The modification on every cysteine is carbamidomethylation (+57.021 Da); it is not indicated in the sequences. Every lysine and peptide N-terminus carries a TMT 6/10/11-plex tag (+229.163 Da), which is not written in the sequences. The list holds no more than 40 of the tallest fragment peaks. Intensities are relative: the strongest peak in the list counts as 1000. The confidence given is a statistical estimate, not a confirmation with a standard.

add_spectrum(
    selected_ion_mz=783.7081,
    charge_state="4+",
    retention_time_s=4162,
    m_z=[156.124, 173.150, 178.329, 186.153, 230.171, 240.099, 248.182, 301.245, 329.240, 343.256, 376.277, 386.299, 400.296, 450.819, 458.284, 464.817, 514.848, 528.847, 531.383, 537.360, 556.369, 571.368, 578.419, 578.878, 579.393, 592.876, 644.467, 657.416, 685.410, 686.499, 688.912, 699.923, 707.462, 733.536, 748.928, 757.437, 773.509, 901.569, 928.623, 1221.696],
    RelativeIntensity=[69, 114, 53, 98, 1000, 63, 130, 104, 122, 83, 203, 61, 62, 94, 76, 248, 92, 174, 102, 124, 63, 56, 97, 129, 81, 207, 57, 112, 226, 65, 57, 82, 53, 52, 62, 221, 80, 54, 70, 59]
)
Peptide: VKLEQQVDDLEGSLEQEKK (prob. 99%)
PTMs: only the fixed ones
Cleavages seen: 11 of 18
Precursor neutral mass: 3130.803 Da
Labelled peaks: 230.171 intact tag, 301.245 a1+, 329.240 b1+, 376.277 y1+, 400.296 b3++, 464.817 b4++, 528.847 b5++, 592.876 b6++, 686.499 b2+, 688.912 y8++, 699.923 b8++, 733.536 y2+, 748.928 b9-NH3++, 757.437 b9++, 928.623 b4+

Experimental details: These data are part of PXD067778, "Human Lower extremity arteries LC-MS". In terms of species, the sample is from Homo sapiens. Conditions of this sample: material: lower extremity artery. Proteolysis: trypsin. The spectra come from TripleTOF 5600, and fragmentation was by HCD.